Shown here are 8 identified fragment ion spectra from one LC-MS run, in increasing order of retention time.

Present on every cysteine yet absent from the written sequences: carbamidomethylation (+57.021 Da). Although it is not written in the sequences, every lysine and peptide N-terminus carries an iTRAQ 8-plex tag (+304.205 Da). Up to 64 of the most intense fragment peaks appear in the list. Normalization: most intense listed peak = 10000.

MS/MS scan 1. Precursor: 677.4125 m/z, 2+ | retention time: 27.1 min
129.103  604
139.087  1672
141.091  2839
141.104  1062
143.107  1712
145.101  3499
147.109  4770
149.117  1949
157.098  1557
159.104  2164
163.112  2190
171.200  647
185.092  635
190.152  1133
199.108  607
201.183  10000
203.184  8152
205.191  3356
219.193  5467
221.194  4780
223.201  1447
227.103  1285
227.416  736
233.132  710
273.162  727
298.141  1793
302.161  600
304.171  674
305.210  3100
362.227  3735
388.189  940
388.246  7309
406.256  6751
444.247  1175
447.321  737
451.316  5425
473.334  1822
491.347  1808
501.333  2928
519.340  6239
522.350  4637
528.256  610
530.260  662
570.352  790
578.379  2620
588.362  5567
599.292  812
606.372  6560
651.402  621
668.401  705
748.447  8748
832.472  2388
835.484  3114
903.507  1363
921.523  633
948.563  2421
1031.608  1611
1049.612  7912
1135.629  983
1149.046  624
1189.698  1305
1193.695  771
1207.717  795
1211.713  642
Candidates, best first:
1. TLSPEAK 99%
Cleavages seen: 6 of 6
Ion assignments:
129.103  604 (?)
139.087  1672 (?)
141.091  2839 (?)
141.104  1062 (?)
143.107  1712 (?)
145.101  3499 (?)
147.109  4770 (?)
149.117  1949 (?)
157.098  1557 (?)
159.104  2164 (?)
163.112  2190 (?)
171.200  647 (?)
185.092  635 (?)
190.152  1133 (?)
199.108  607 (?)
201.183  10000 (?)
203.184  8152 (?)
205.191  3356 (?)
219.193  5467 (?)
221.194  4780 (?)
223.201  1447 (?)
227.103  1285 (?)
227.416  736 (?)
233.132  710 (?)
273.162  727 (?)
298.141  1793 (PEA internal)
302.161  600 (?)
304.171  674 (?)
305.210  3100 (whole tag)
362.227  3735 (?)
388.189  940 (?)
388.246  7309 (?)
406.256  6751 (b1)
444.247  1175 (?)
447.321  737 (?)
451.316  5425 (y1)
473.334  1822 (?)
491.347  1808 (a2)
501.333  2928 (b2-H2O)
519.340  6239 (b2)
522.350  4637 (y2)
528.256  610 (?)
530.260  662 (?)
570.352  790 (?)
578.379  2620 (a3)
588.362  5567 (b3-H2O)
599.292  812 (?)
606.372  6560 (b3)
651.402  621 (y3)
668.401  705 (prec-H2O++)
748.447  8748 (y4)
832.472  2388 (b5)
835.484  3114 (y5)
903.507  1363 (b6)
921.523  633 (?)
948.563  2421 (y6)
1031.608  1611 (?)
1049.612  7912 (?)
1135.629  983 (?)
1149.046  624 (?)
1189.698  1305 (?)
1193.695  771 (?)
1207.717  795 (?)
1211.713  642 (?)

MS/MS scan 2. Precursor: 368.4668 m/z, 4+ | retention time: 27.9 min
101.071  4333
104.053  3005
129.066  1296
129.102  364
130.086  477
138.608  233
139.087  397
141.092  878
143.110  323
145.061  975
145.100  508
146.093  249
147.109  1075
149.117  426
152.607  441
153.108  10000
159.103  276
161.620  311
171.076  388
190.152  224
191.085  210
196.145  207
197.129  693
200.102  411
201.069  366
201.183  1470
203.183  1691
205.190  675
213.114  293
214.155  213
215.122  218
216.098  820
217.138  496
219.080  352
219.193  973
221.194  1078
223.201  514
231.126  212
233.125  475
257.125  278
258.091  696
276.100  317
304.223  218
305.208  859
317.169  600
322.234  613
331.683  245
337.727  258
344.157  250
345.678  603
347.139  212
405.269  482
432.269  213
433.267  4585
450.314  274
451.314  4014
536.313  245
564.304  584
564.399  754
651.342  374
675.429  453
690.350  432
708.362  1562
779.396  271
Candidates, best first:
1. QMSGAQIK 99%
Cleavages seen: 7 of 7
Ion assignments:
101.071  4333 (immonium Q)
104.053  3005 (immonium M)
129.066  1296 (?)
129.102  364 (?)
130.086  477 (?)
138.608  233 (?)
139.087  397 (?)
141.092  878 (?)
143.110  323 (?)
145.061  975 (?)
145.100  508 (?)
146.093  249 (?)
147.109  1075 (?)
149.117  426 (?)
152.607  441 (?)
153.108  10000 (?)
159.103  276 (?)
161.620  311 (?)
171.076  388 (?)
190.152  224 (?)
191.085  210 (?)
196.145  207 (?)
197.129  693 (?)
200.102  411 (?)
201.069  366 (?)
201.183  1470 (?)
203.183  1691 (?)
205.190  675 (?)
213.114  293 (?)
214.155  213 (?)
215.122  218 (?)
216.098  820 (SGA internal)
217.138  496 (?)
219.080  352 (?)
219.193  973 (?)
221.194  1078 (?)
223.201  514 (?)
231.126  212 (?)
233.125  475 (?)
257.125  278 (GAQ internal)
258.091  696 (MSG-H2O internal)
276.100  317 (MSG internal)
304.223  218 (?)
305.208  859 (whole tag)
317.169  600 (?)
322.234  613 (?)
331.683  245 (?)
337.727  258 (?)
344.157  250 (?)
345.678  603 (?)
347.139  212 (MSGA internal)
405.269  482 (a1)
432.269  213 (?)
433.267  4585 (b1)
450.314  274 (?)
451.314  4014 (y1)
536.313  245 (a2)
564.304  584 (b2)
564.399  754 (y2)
651.342  374 (b3)
675.429  453 (y3-NH3)
690.350  432 (b4-H2O)
708.362  1562 (b4)
779.396  271 (b5)

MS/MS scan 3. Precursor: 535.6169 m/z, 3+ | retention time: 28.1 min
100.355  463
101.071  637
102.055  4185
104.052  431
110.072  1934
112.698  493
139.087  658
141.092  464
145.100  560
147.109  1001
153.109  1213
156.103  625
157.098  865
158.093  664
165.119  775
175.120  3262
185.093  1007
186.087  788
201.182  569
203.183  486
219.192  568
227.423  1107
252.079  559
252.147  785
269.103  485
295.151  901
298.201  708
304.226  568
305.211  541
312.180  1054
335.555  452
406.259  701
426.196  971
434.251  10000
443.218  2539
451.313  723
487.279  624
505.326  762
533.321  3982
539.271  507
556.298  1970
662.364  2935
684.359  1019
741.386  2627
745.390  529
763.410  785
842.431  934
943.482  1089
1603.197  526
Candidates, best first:
1. EVETTGQIMHR 99%
Cleavages seen: 10 of 10
Ion assignments:
100.355  463 (?)
101.071  637 (immonium Q)
102.055  4185 (immonium E)
104.052  431 (immonium M)
110.072  1934 (immonium H)
112.698  493 (?)
139.087  658 (?)
141.092  464 (?)
145.100  560 (?)
147.109  1001 (?)
153.109  1213 (?)
156.103  625 (?)
157.098  865 (?)
158.093  664 (y1-NH3)
165.119  775 (?)
175.120  3262 (y1)
185.093  1007 (?)
186.087  788 (GQ internal)
201.182  569 (?)
203.183  486 (?)
219.192  568 (?)
227.423  1107 (?)
252.079  559 (?)
252.147  785 (?)
269.103  485 (?)
295.151  901 (y2-NH3)
298.201  708 (?)
304.226  568 (?)
305.211  541 (whole tag)
312.180  1054 (y2)
335.555  452 (?)
406.259  701 (a1)
426.196  971 (y3-NH3)
434.251  10000 (b1)
443.218  2539 (y3)
451.313  723 (?)
487.279  624 (?)
505.326  762 (a2)
533.321  3982 (b2)
539.271  507 (y4-NH3)
556.298  1970 (y4)
662.364  2935 (b3)
684.359  1019 (y5)
741.386  2627 (y6)
745.390  529 (b4-H2O)
763.410  785 (b4)
842.431  934 (y7)
943.482  1089 (y8)
1603.197  526 (?)

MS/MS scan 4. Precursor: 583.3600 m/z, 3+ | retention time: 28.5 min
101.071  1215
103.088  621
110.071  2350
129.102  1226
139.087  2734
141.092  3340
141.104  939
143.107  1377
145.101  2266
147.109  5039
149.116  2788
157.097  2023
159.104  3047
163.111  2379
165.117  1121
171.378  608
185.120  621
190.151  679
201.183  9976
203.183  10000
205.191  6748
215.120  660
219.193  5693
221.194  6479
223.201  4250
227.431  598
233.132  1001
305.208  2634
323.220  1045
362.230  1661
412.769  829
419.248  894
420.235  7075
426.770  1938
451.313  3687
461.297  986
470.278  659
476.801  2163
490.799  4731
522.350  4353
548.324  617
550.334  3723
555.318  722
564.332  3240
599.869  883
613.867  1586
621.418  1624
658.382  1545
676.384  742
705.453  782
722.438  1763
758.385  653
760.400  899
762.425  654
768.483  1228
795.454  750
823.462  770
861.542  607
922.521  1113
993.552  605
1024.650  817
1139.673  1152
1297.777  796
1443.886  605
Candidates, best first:
1. DKQFVAK 99%
Cleavages seen: 6 of 6
Ion assignments:
101.071  1215 (immonium Q)
103.088  621 (?)
110.071  2350 (?)
129.102  1226 (?)
139.087  2734 (?)
141.092  3340 (?)
141.104  939 (?)
143.107  1377 (?)
145.101  2266 (?)
147.109  5039 (?)
149.116  2788 (?)
157.097  2023 (?)
159.104  3047 (?)
163.111  2379 (?)
165.117  1121 (?)
171.378  608 (?)
185.120  621 (?)
190.151  679 (?)
201.183  9976 (?)
203.183  10000 (?)
205.191  6748 (?)
215.120  660 (?)
219.193  5693 (?)
221.194  6479 (?)
223.201  4250 (?)
227.431  598 (?)
233.132  1001 (?)
305.208  2634 (whole tag)
323.220  1045 (?)
362.230  1661 (?)
412.769  829 (?)
419.248  894 (?)
420.235  7075 (b1)
426.770  1938 (b2++)
451.313  3687 (y1)
461.297  986 (?)
470.278  659 (?)
476.801  2163 (?)
490.799  4731 (b3++)
522.350  4353 (y2)
548.324  617 (?)
550.334  3723 (?)
555.318  722 (?)
564.332  3240 (b4++)
599.869  883 (?)
613.867  1586 (b5++)
621.418  1624 (y3)
658.382  1545 (?)
676.384  742 (?)
705.453  782 (?)
722.438  1763 (?)
758.385  653 (?)
760.400  899 (?)
762.425  654 (?)
768.483  1228 (y4)
795.454  750 (?)
823.462  770 (?)
861.542  607 (?)
922.521  1113 (?)
993.552  605 (?)
1024.650  817 (?)
1139.673  1152 (?)
1297.777  796 (?)
1443.886  605 (?)

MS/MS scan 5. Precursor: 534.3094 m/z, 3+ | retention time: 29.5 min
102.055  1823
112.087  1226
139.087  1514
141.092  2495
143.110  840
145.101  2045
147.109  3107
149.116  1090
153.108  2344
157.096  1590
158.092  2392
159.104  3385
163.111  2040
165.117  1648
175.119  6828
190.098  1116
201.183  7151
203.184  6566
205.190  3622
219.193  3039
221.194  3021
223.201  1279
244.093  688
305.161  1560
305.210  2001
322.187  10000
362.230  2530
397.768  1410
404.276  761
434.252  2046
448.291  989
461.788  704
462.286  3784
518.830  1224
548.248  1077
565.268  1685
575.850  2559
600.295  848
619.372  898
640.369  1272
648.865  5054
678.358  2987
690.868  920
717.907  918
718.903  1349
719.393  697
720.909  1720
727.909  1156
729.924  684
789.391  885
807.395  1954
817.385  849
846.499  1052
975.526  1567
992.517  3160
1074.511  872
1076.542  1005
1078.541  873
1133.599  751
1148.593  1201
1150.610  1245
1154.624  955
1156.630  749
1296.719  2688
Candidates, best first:
1. GKELNEFR 99%
Cleavages seen: 7 of 7
Ion assignments:
102.055  1823 (immonium E)
112.087  1226 (immonium R-NH3)
139.087  1514 (?)
141.092  2495 (?)
143.110  840 (?)
145.101  2045 (?)
147.109  3107 (?)
149.116  1090 (?)
153.108  2344 (?)
157.096  1590 (?)
158.092  2392 (y1-NH3)
159.104  3385 (?)
163.111  2040 (?)
165.117  1648 (?)
175.119  6828 (y1)
190.098  1116 (?)
201.183  7151 (?)
203.184  6566 (?)
205.190  3622 (?)
219.193  3039 (?)
221.194  3021 (?)
223.201  1279 (?)
244.093  688 (?)
305.161  1560 (y2-NH3)
305.210  2001 (whole tag)
322.187  10000 (y2)
362.230  2530 (b1)
397.768  1410 (b2++)
404.276  761 (?)
434.252  2046 (?)
448.291  989 (?)
461.788  704 (?)
462.286  3784 (b3++)
518.830  1224 (b4++)
548.248  1077 (y4-NH3)
565.268  1685 (y4)
575.850  2559 (b5++)
600.295  848 (?)
619.372  898 (?)
640.369  1272 (b6++)
648.865  5054 (?)
678.358  2987 (y5)
690.868  920 (?)
717.907  918 (?)
718.903  1349 (?)
719.393  697 (?)
720.909  1720 (?)
727.909  1156 (?)
729.924  684 (?)
789.391  885 (y6-H2O)
807.395  1954 (y6)
817.385  849 (?)
846.499  1052 (?)
975.526  1567 (?)
992.517  3160 (?)
1074.511  872 (?)
1076.542  1005 (?)
1078.541  873 (?)
1133.599  751 (?)
1148.593  1201 (?)
1150.610  1245 (?)
1154.624  955 (?)
1156.630  749 (?)
1296.719  2688 (?)

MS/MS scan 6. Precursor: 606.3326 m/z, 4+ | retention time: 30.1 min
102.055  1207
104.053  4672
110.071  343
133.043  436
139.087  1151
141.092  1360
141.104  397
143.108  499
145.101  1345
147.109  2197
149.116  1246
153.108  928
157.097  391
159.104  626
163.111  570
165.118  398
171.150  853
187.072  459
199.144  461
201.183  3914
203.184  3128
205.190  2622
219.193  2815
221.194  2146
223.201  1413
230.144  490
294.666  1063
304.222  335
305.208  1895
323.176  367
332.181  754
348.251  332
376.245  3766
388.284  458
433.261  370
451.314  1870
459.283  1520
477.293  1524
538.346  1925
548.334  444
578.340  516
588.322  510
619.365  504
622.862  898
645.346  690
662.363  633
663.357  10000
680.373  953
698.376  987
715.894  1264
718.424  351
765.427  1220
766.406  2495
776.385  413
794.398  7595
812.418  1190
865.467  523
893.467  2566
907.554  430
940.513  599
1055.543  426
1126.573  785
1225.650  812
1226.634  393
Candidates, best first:
1. ATEGMVVADKNCSK 99%
Cleavages seen: 12 of 13
Ion assignments:
102.055  1207 (immonium E)
104.053  4672 (immonium M)
110.071  343 (?)
133.043  436 (immonium C(cam))
139.087  1151 (?)
141.092  1360 (?)
141.104  397 (?)
143.108  499 (?)
145.101  1345 (?)
147.109  2197 (?)
149.116  1246 (?)
153.108  928 (?)
157.097  391 (?)
159.104  626 (?)
163.111  570 (?)
165.118  398 (?)
171.150  853 (VV-CO internal)
187.072  459 (EG internal)
199.144  461 (VV internal)
201.183  3914 (?)
203.184  3128 (?)
205.190  2622 (?)
219.193  2815 (?)
221.194  2146 (?)
223.201  1413 (?)
230.144  490 (?)
294.666  1063 (?)
304.222  335 (?)
305.208  1895 (whole tag)
323.176  367 (?)
332.181  754 (?)
348.251  332 (a1)
376.245  3766 (b1)
388.284  458 (?)
433.261  370 (?)
451.314  1870 (y1)
459.283  1520 (b2-H2O)
477.293  1524 (b2)
538.346  1925 (y2)
548.334  444 (DK internal)
578.340  516 (a3)
588.322  510 (b3-H2O)
619.365  504 (ADK internal)
622.862  898 (y5++)
645.346  690 (b4-H2O)
662.363  633 (?)
663.357  10000 (b4)
680.373  953 (y6++)
698.376  987 (y3)
715.894  1264 (y7++)
718.424  351 (?)
765.427  1220 (y8++)
766.406  2495 (a5)
776.385  413 (b5-H2O)
794.398  7595 (b5)
812.418  1190 (y4)
865.467  523 (a6)
893.467  2566 (b6)
907.554  430 (?)
940.513  599 (?)
1055.543  426 (?)
1126.573  785 (?)
1225.650  812 (?)
1226.634  393 (?)

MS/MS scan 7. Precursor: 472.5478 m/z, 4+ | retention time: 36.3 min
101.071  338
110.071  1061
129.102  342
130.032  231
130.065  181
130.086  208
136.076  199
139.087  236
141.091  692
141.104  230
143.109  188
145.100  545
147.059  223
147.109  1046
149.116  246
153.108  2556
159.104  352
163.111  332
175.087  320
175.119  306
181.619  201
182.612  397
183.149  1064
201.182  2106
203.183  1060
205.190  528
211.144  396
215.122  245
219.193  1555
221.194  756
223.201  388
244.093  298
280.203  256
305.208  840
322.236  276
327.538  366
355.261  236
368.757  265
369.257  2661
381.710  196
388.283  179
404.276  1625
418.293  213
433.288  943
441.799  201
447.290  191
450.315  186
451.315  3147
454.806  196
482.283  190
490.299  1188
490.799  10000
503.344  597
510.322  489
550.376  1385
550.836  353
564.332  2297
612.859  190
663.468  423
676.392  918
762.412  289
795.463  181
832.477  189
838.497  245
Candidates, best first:
1. KQDFPLVK 99%
Cleavages seen: 7 of 7
Ion assignments:
101.071  338 (immonium Q)
110.071  1061 (?)
129.102  342 (?)
130.032  231 (?)
130.065  181 (?)
130.086  208 (?)
136.076  199 (?)
139.087  236 (?)
141.091  692 (?)
141.104  230 (?)
143.109  188 (?)
145.100  545 (?)
147.059  223 (?)
147.109  1046 (?)
149.116  246 (?)
153.108  2556 (?)
159.104  352 (?)
163.111  332 (?)
175.087  320 (?)
175.119  306 (?)
181.619  201 (?)
182.612  397 (?)
183.149  1064 (PL-CO internal)
201.182  2106 (?)
203.183  1060 (?)
205.190  528 (?)
211.144  396 (PL internal)
215.122  245 (?)
219.193  1555 (?)
221.194  756 (?)
223.201  388 (?)
244.093  298 (QD internal)
280.203  256 (?)
305.208  840 (whole tag)
322.236  276 (?)
327.538  366 (?)
355.261  236 (?)
368.757  265 (?)
369.257  2661 (b1++)
381.710  196 (?)
388.283  179 (?)
404.276  1625 (?)
418.293  213 (?)
433.288  943 (b2++)
441.799  201 (?)
447.290  191 (?)
450.315  186 (?)
451.315  3147 (y1)
454.806  196 (?)
482.283  190 (b3-NH3++)
490.299  1188 (?)
490.799  10000 (b3++)
503.344  597 (?)
510.322  489 (?)
550.376  1385 (y2)
550.836  353 (?)
564.332  2297 (b4++)
612.859  190 (b5++)
663.468  423 (y3)
676.392  918 (?)
762.412  289 (?)
795.463  181 (?)
832.477  189 (?)
838.497  245 (?)

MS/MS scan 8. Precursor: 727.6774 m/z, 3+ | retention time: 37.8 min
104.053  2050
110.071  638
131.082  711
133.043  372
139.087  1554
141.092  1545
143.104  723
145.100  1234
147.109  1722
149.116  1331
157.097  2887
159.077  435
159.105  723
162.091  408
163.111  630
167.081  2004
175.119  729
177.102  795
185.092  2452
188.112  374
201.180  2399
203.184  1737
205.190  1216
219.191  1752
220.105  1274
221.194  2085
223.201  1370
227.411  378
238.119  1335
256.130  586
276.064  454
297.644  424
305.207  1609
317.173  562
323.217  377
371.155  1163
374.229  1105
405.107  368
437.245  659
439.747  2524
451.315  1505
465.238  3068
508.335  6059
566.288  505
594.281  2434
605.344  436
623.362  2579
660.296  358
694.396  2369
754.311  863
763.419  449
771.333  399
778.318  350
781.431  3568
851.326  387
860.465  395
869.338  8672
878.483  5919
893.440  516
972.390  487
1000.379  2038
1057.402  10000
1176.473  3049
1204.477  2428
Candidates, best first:
1. CECDMGFVPSADGK 99%
Cleavages seen: 13 of 13
Ion assignments:
104.053  2050 (immonium M)
110.071  638 (?)
131.082  711 (SA-CO internal)
133.043  372 (immonium C(cam))
139.087  1554 (?)
141.092  1545 (?)
143.104  723 (?)
145.100  1234 (?)
147.109  1722 (?)
149.116  1331 (?)
157.097  2887 (PS-CO internal)
159.077  435 (SA internal)
159.105  723 (?)
162.091  408 (?)
163.111  630 (?)
167.081  2004 (PS-H2O internal)
175.119  729 (?)
177.102  795 (?)
185.092  2452 (PS internal)
188.112  374 (?)
201.180  2399 (?)
203.184  1737 (?)
205.190  1216 (?)
219.191  1752 (?)
220.105  1274 (?)
221.194  2085 (?)
223.201  1370 (?)
227.411  378 (?)
238.119  1335 (?)
256.130  586 (?)
276.064  454 (CD internal)
297.644  424 (?)
305.207  1609 (?)
317.173  562 (?)
323.217  377 (?)
371.155  1163 (PSAD internal)
374.229  1105 (?)
405.107  368 (ECD internal)
437.245  659 (a1)
439.747  2524 (y6++)
451.315  1505 (y1)
465.238  3068 (b1)
508.335  6059 (y2)
566.288  505 (a2)
594.281  2434 (b2)
605.344  436 (?)
623.362  2579 (y3)
660.296  358 (?)
694.396  2369 (y4)
754.311  863 (b3)
763.419  449 (y5-H2O)
771.333  399 (?)
778.318  350 (?)
781.431  3568 (y5)
851.326  387 (b4-H2O)
860.465  395 (y6-H2O)
869.338  8672 (b4)
878.483  5919 (y6)
893.440  516 (?)
972.390  487 (?)
1000.379  2038 (b5)
1057.402  10000 (b6)
1176.473  3049 (a7)
1204.477  2428 (b7)

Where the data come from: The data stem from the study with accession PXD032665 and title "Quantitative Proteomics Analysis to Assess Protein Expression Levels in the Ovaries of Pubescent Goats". Sample: Capra hircus. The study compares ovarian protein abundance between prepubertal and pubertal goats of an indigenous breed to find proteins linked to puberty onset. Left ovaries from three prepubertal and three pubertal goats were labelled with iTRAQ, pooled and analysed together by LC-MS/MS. Conditions of this sample: strain: Anhui white goat; material: ovary; itraq mix: prepubertal and pubertal ovaries. The peptides result from digestion with trypsin. For these measurements the instrument was Q Exactive HF.